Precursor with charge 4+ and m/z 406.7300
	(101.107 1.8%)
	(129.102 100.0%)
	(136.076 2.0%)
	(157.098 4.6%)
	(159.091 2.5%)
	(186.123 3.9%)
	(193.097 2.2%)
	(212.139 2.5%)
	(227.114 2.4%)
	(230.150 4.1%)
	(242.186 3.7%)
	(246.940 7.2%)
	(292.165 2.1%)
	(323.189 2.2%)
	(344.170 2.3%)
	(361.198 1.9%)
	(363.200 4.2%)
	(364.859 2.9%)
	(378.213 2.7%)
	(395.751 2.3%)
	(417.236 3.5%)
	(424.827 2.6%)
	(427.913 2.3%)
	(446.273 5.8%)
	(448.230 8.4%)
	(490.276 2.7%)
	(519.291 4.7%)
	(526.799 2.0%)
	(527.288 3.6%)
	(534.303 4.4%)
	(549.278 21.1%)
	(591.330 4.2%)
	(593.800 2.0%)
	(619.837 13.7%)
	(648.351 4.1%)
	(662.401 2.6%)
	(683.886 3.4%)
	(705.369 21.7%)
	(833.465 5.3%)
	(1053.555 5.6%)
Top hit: GVTKGKGYKGVTSRW [firm]
Chemical formula: C73H118N22O20
Calculated mass: 1622.8893 Da
Matched intensity: 77%
Backbone bonds with an ion: 11 of 14
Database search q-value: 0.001
From protein: Large ribosomal subunit protein uL3 (RPL3, P39023)
Protein's organism: Homo sapiens
Annotated peaks:
	(101.107 1.8%) <K immonium>
	(129.102 100.0%) <a2>
	(136.076 2.0%) <Y immonium>
	(157.098 4.6%) <b2>
	(159.091 2.5%) <W immonium>
	(186.123 3.9%) <int(KG)>
	(193.097 2.2%) <?>
	(212.139 2.5%) <?>
	(227.114 2.4%) <?>
	(230.150 4.1%) <a3>
	(242.186 3.7%) <?>
	(246.940 7.2%) <?>
	(292.165 2.1%) <int(YK)>
	(323.189 2.2%) <?>
	(344.170 2.3%) <y2-NH3>
	(361.198 1.9%) <y2>
	(363.200 4.2%) <?>
	(364.859 2.9%) <?>
	(378.213 2.7%) <?>
	(395.751 2.3%) <?>
	(417.236 3.5%) <y7++>
	(424.827 2.6%) <?>
	(427.913 2.3%) <?>
	(446.273 5.8%) <?>
	(448.230 8.4%) <y3>
	(490.276 2.7%) <?>
	(519.291 4.7%) <?>
	(526.799 2.0%) <?>
	(527.288 3.6%) <?>
	(534.303 4.4%) <?>
	(549.278 21.1%) <y4>
	(591.330 4.2%) <y10++>
	(593.800 2.0%) <?>
	(619.837 13.7%) <y11++>
	(648.351 4.1%) <y5>
	(662.401 2.6%) <?>
	(683.886 3.4%) <y12++>
	(705.369 21.7%) <y6>
	(833.465 5.3%) <y7>
	(1053.555 5.6%) <y9>

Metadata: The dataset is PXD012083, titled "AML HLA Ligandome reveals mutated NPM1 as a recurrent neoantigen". The origin of the sample is Homo sapiens. The peptides were analyzed without enzymatic digestion. The fragments were produced by HCD.